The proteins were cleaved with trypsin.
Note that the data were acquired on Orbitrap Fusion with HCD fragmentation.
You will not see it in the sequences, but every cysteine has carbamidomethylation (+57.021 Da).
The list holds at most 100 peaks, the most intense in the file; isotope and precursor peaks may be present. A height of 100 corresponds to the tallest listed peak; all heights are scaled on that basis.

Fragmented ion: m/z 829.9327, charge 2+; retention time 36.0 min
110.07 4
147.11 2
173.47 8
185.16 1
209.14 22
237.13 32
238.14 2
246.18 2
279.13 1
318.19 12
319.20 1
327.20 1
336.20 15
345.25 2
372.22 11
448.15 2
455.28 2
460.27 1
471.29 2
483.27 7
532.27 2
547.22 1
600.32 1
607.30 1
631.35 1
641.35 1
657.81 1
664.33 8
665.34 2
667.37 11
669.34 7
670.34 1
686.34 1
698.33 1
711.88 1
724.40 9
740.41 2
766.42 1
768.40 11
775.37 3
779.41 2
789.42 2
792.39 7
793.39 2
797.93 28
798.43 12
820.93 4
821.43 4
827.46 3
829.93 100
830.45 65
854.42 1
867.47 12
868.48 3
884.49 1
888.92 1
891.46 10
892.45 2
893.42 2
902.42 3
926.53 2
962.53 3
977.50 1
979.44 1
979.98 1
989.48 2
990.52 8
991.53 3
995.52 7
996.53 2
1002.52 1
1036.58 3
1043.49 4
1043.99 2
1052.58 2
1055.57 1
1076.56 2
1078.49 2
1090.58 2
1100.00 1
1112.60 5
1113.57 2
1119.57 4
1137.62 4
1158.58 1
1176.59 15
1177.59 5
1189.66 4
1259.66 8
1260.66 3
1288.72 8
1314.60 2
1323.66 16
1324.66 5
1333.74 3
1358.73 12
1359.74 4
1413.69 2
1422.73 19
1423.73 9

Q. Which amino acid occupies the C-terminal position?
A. The residue is lysine (K).

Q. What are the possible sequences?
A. HVVFGEVVQGM[+15.9949]DVVK
Est. probability: 99%

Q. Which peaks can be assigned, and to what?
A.
  147.11 y1
  246.18 y2
  345.25 y3
  460.27 y4
  607.30 y5
  664.33 y6
  792.39 y7
  891.46 y8
  990.52 y9
  1119.57 y10
  1176.59 y11
  1323.66 y12
  1422.73 y13
  237.13 b2
  336.20 b3
  483.27 b4
  669.34 b6
  768.40 b7
  867.47 b8
  995.52 b9
  1314.60 b12
  657.81 b12(2+)
  1413.69 b13
  775.37 y7-NH3
  827.46 y8-CH4SO
  926.53 y9-CH4SO
  1055.57 y10-CH4SO
  1112.60 y11-CH4SO
  1158.58 y11-H2O
  1259.66 y12-CH4SO
  1358.73 y13-CH4SO
  318.19 b3-H2O
  209.14 a2
  455.28 a4
  740.41 a7
  797.93 prec-CH4SO(2+)
  820.93 prec-H2O(2+)
  829.93 prec(2+)
  448.15 internal QGM[+15.9949]D
  110.07 immonium H
  238.14 b2 M+1
  319.20 b3-H2O M+1
  665.34 y6 M+1
  670.34 b6 M+1
  793.39 y7 M+1
  798.43 prec-CH4SO(2+) M+1
  821.43 prec-H2O(2+) M+1
  868.48 b8 M+1
  996.53 b9 M+1
  1177.59 y11 M+1
  1260.66 y12-CH4SO M+1
  1324.66 y12 M+1
  1423.73 y13 M+1
Likely co-fragmented peptide: IVNPVTHTEVVVPQK, charge 2, m/z 830.48; its peaks: b3 327.20, y3 372.22, y4 471.29, b9 991.53, y9 1036.58, b10 1090.58, y10 1137.62, b11 1189.66, b12 1288.72, y12 1333.74